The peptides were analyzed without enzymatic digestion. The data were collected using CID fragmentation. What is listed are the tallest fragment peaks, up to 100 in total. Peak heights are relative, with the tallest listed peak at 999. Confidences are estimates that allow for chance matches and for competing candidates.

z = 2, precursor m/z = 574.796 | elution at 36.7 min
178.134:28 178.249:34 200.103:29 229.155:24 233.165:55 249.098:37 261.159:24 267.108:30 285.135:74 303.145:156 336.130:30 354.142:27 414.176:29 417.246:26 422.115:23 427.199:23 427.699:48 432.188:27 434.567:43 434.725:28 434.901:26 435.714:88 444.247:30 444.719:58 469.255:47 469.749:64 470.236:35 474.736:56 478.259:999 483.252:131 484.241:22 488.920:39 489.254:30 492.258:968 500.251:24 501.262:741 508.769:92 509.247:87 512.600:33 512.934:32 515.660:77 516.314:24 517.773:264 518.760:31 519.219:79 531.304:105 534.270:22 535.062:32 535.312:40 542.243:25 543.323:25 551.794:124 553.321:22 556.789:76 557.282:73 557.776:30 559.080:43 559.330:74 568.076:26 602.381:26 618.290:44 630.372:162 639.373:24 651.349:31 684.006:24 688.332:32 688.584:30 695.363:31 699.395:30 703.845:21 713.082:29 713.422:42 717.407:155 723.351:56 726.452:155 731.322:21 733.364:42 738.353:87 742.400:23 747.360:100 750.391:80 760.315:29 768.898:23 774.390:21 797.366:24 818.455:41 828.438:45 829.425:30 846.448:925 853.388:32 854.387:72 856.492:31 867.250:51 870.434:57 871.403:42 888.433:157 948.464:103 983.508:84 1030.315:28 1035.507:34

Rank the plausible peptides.
1) IFNRVSEHF - 99%

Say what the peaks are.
{"303.15": "y2+", "432.19": "y3+", "519.22": "y4+", "618.29": "y5+", "774.39": "y6+", "888.43": "y7+", "444.72": "y7++", "1035.51": "y8+", "261.16": "b2+", "531.30": "b4+", "630.37": "b5+", "717.41": "b6+", "846.45": "b7+", "983.51": "b8+", "492.26": "b8++", "285.14": "y2-H2O+", "414.18": "y3-H2O+", "871.40": "y7-NH3+", "435.71": "y7-H2O++", "509.25": "y8-H2O++", "699.40": "b6-H2O+", "828.44": "b7-H2O+", "829.43": "b7-NH3+", "483.25": "b8-H2O++", "233.17": "a2+", "602.38": "a5+", "818.46": "a7+", "249.10": "int. EH-H2O", "267.11": "int. EH", "336.13": "int. SEH-H2O", "354.14": "int. SEH"}